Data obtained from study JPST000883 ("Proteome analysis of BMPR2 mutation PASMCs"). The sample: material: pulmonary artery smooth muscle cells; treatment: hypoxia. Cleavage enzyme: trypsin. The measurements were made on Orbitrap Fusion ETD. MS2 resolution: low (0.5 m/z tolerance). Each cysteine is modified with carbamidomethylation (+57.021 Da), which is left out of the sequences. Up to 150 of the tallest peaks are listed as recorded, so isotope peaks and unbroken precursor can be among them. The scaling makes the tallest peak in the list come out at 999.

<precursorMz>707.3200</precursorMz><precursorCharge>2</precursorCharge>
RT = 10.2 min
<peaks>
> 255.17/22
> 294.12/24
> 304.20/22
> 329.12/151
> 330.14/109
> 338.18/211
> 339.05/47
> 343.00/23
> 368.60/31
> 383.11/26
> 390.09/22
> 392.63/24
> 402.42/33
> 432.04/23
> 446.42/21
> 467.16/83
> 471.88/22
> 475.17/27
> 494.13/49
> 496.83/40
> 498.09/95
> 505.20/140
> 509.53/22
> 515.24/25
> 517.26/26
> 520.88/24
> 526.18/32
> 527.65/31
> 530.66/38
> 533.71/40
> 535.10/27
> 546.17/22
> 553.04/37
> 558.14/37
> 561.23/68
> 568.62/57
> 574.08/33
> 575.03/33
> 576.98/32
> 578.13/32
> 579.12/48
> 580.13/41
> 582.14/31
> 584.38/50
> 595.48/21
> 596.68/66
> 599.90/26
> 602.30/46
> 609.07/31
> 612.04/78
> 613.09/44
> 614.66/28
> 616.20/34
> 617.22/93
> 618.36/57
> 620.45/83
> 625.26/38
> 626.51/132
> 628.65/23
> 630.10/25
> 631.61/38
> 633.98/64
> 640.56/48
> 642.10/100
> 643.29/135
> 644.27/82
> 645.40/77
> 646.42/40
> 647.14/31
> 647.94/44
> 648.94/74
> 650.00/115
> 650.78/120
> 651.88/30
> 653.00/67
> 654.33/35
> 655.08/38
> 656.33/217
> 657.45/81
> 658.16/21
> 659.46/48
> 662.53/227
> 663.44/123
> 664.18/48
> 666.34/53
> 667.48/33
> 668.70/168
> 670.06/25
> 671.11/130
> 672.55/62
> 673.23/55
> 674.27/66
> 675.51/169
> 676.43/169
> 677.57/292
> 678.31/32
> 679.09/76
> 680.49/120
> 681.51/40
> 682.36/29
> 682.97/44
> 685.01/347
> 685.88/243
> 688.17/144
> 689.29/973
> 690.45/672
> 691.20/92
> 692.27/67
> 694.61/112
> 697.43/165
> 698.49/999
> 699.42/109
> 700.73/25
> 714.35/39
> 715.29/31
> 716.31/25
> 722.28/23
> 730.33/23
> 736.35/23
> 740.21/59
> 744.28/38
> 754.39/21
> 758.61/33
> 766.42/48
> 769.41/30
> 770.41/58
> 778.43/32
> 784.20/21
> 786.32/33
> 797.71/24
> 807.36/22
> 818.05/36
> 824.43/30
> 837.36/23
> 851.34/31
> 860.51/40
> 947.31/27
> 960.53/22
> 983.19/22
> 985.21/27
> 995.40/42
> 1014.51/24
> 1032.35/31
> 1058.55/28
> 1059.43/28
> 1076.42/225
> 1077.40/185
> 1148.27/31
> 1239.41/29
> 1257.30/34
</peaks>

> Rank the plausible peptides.
1. SGTHNMYREYR | 95%

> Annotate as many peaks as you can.
338.18: y2, 467.16: y3, 786.32: y5, 383.11: b4, 1076.42: b9, 620.45: b10(2+), 626.51: y9-H2O(2+), 1059.43: b9-NH3, 698.49: precursor-H2O(2+), 1077.40: b9 isotope

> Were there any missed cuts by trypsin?
Yes, 1; the enzyme did not cut after R8.

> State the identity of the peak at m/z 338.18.
What appears at m/z 338.18 is y2, namely the last 2 residues (YR), charge 1+.

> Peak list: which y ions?
y2, y3 and y5.

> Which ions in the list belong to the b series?
b4, b9 and b10.